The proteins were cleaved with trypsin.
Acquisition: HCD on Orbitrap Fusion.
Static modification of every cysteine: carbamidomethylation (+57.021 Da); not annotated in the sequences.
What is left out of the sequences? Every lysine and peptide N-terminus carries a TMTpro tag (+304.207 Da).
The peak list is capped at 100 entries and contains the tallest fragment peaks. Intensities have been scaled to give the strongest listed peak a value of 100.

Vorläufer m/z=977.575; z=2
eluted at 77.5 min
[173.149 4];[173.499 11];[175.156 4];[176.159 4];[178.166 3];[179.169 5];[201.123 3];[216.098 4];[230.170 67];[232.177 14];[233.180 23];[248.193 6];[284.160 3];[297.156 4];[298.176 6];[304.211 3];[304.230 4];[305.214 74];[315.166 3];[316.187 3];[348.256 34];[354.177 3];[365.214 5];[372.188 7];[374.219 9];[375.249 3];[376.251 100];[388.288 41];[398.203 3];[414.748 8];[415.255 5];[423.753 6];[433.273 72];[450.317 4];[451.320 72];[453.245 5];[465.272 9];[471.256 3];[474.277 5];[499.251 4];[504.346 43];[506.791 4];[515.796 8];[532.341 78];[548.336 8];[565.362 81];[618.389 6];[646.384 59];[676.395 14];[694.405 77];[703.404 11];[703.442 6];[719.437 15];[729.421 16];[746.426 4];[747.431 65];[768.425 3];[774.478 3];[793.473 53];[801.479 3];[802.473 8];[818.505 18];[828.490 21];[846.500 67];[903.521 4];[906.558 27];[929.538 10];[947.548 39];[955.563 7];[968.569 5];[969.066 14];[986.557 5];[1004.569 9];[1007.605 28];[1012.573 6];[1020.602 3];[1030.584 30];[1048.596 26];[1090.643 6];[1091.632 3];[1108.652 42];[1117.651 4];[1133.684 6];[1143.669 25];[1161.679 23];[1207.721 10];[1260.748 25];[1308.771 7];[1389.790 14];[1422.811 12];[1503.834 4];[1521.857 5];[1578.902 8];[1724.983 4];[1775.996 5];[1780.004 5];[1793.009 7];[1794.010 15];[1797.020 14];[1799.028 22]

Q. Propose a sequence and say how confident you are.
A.
  AGVNTVTTLVENK - high, 99%

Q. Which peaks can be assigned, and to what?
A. b_1 at 376.25; y_2 at 565.36; b_3 at 532.34; y_3 at 694.41; intact tag at 305.21; y_1 at 451.32; b_2 at 433.27; b_6 at 846.50; b_5 at 747.43; b_4 at 646.38; y_4 at 793.47; a_3 at 504.35; y_7 at 1108.65; b_7 at 947.55; a_1 at 348.26; b_8-18 at 1030.58; y_6 at 1007.61; y_5 at 906.56; b_8 at 1048.60; b_9-18 at 1143.67; b_10 at 1260.75; b_9 at 1161.68; b_6-18 at 828.49; a_6 at 818.51; b_5-18 at 729.42; a_5 at 719.44; prec-17^2+ at 969.07; b_11 at 1389.79; y_3-18 at 676.40; y_10 at 1422.81; b_7-18 at 929.54; y_8 at 1207.72; y_2-17 at 548.34; y_12 at 1578.90; int. GVNT at 372.19; y_9 at 1308.77; a_9 at 1133.68; int. TTL-18 at 298.18; a_4 at 618.39; y_7-18 at 1090.64; prec-18^2+ at 968.57; int. VTTL at 415.26; b_12 at 1503.83; int. NT at 216.10; int. VNT-18 at 297.16; int. TV at 201.12; a_8 at 1020.60; y_7-17 at 1091.63; int. TTL at 316.19; int. VNT at 315.17

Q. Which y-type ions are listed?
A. y1, y2, y3, y4, y5, y6, y7, y8, y9, y10 and y12.

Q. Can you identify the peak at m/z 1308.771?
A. The signal at m/z 1308.771 is annotated y_9: the last 9 residues (TVTTLVENK), charge 1+.